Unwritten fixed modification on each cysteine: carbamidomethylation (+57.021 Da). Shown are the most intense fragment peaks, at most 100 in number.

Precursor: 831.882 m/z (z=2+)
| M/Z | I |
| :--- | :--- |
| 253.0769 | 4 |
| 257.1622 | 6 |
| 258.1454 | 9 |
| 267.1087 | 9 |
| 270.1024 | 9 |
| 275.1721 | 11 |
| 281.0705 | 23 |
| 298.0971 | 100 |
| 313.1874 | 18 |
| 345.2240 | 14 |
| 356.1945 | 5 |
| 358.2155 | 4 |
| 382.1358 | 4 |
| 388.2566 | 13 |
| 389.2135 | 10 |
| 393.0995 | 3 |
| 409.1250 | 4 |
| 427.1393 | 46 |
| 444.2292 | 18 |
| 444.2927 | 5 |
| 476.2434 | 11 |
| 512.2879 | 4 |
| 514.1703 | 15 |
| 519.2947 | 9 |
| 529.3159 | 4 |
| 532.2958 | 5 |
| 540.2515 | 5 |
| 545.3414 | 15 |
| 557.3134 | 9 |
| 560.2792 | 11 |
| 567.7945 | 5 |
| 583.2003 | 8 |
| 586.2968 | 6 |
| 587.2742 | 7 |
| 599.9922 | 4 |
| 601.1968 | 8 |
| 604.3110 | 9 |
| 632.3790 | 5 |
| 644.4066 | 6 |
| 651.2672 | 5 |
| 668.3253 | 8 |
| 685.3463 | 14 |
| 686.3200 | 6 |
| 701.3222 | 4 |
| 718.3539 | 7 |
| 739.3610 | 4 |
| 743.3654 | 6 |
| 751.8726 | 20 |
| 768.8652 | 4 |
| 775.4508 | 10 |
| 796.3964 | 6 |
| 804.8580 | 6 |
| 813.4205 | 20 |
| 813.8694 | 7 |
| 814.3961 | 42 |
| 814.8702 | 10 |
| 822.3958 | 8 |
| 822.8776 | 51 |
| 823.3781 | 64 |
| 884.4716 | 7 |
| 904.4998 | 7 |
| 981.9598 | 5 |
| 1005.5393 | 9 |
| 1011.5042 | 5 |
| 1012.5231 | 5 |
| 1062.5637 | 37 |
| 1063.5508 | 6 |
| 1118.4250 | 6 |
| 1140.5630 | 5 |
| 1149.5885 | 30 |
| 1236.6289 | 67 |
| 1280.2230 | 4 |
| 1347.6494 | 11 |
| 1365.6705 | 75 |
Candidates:
  CHESSGTEMVTVAVR (0.99)
Molecular formula: C66H111N21O25S2 | Theoretical neutral mass: 1661.7501 Da | Protein match: Thiazole synthase (thiG, Q1D7A6) | Residues: 35-49 | Species: Myxococcus xanthus | Measured neutral mass: 1661.749 Da | Stretches of unproven order: A13-R15
Assignments:
- y3, 345.22
- y4, 444.29
- y5, 545.34
- y6, 644.41
- y7, 775.45
- y8, 904.50
- y9, 1005.54
- y10, 1062.56
- y11, 1149.59
- y12, 1236.63
- y13, 1365.67
- y14++, 751.87
- b2, 298.10
- b3, 427.14
- b4, 514.17
- b5, 601.20
- b10, 1118.43
- y2-NH3, 257.16
- y13-H2O, 1347.65
- b3-H2O, 409.13
- b5-H2O, 583.20
- a2, 270.10
- parent-H2O++, 822.88
- parent-NH3++, 823.38
- internal HE, 267.11

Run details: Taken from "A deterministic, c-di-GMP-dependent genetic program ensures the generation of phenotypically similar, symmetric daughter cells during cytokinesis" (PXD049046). Species of origin: Myxococcus xanthus. Cells with biotin 100 µM and cephalexin 35 µg/ml for 4 h; RIPA lysis, streptavidin bead enrichment, on-bead trypsin digest, C18 desalting; nanoLC C18 40 min gradient, Orbitrap Exploris 480, data-dependent acquisition. Sample details: material: cells; treatment: biotin 100 µM and cephalexin 35 µg/ml; time: 4 h; medium: 1% CTT liquid medium; extract: streptavidin enrichment of biotinylated proteins, on-bead tryptic digest. Digestion enzyme: trypsin. Spectra were acquired by HCD fragmentation; the instrument was Orbitrap Exploris 480.